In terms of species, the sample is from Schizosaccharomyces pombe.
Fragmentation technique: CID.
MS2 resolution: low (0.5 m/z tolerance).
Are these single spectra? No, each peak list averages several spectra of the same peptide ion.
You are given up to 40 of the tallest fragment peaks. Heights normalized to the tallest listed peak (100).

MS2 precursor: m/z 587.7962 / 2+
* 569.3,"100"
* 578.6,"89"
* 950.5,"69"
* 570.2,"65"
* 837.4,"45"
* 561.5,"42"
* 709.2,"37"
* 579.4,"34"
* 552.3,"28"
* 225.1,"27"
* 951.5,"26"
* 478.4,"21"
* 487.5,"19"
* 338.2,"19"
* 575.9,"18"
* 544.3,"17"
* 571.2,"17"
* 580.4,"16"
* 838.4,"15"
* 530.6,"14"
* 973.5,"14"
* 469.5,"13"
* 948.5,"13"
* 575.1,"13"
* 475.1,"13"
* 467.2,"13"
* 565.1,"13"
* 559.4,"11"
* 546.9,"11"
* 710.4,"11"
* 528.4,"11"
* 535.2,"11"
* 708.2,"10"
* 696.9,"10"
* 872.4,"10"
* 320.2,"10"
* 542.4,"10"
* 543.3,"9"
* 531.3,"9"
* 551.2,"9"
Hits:
1) SHLQELYER 99%
Modifications: none | Chemical formula: C51H79N15O17 | Bonds covered: 5 of 8 | Taxon: Schizosaccharomyces pombe | Residues whose order the peaks leave open: E5-L6, Y7-R9
Interpreted peaks:
* 569.3,"100" ?
* 578.6,"89" parent-H2O++
* 950.5,"69" y7
* 570.2,"65" ?
* 837.4,"45" y6
* 561.5,"42" ?
* 709.2,"37" y5
* 579.4,"34" ?
* 552.3,"28" ?
* 225.1,"27" b2
* 951.5,"26" y7 iso1
* 478.4,"21" ?
* 487.5,"19" ?
* 338.2,"19" b3
* 575.9,"18" ?
* 544.3,"17" y8++
* 571.2,"17" ?
* 580.4,"16" ?
* 838.4,"15" y6 iso1
* 530.6,"14" ?
* 973.5,"14" ?
* 469.5,"13" ?
* 948.5,"13" ?
* 575.1,"13" ?
* 475.1,"13" ?
* 467.2,"13" y3
* 565.1,"13" ?
* 559.4,"11" ?
* 546.9,"11" ?
* 710.4,"11" ?
* 528.4,"11" ?
* 535.2,"11" ?
* 708.2,"10" ?
* 696.9,"10" ?
* 872.4,"10" ?
* 320.2,"10" b3-H2O
* 542.4,"10" ?
* 543.3,"9" ?
* 531.3,"9" ?
* 551.2,"9" ?